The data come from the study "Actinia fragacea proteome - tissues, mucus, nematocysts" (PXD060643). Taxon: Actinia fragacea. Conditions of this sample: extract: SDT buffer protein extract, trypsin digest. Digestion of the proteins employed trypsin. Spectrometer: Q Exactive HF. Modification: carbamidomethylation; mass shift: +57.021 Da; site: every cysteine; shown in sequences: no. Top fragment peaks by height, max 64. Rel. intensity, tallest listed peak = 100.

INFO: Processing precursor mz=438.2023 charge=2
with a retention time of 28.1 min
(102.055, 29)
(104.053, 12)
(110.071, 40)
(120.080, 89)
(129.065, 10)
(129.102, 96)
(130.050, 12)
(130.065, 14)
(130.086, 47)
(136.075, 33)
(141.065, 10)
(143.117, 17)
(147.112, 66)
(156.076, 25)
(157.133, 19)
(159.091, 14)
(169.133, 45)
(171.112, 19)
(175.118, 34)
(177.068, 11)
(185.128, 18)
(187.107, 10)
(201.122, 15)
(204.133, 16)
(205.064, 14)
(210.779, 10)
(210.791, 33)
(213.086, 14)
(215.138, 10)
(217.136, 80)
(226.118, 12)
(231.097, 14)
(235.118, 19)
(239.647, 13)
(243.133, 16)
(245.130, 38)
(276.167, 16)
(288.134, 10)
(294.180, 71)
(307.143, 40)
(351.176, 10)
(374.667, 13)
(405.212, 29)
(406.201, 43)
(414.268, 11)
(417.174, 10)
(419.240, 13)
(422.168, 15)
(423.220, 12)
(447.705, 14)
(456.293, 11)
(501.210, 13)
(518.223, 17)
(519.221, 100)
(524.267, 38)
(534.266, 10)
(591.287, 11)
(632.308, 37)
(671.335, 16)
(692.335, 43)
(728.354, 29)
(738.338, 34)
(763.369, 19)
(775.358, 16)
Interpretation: M[Oxidation]GFTEFK
Confidence: very strong
Formula: C40H58N8O12S | Monoisotopic mass: 874.3895 Da | Error: +0.6 ppm | Explained intensity: 39% | Cleavages seen: 6 of 6 | Order not shown by the fragments: none
Peak assignments: 102.055 is imm E, 104.053 is imm M, 120.080 is imm F, 129.102 is y1-H2O, 130.086 is y1-NH3, 141.065 is b2-CH4SO, 147.112 is y1, 177.068 is a2, 205.064 is b2, 276.167 is y2-H2O, 288.134 is b3-CH4SO, 294.180 is y2, 405.212 is y3-H2O, 406.201 is y3-NH3, 423.220 is y3, 518.223 is b5-CH4SO, 524.267 is y4, 671.335 is y5, 728.354 is y6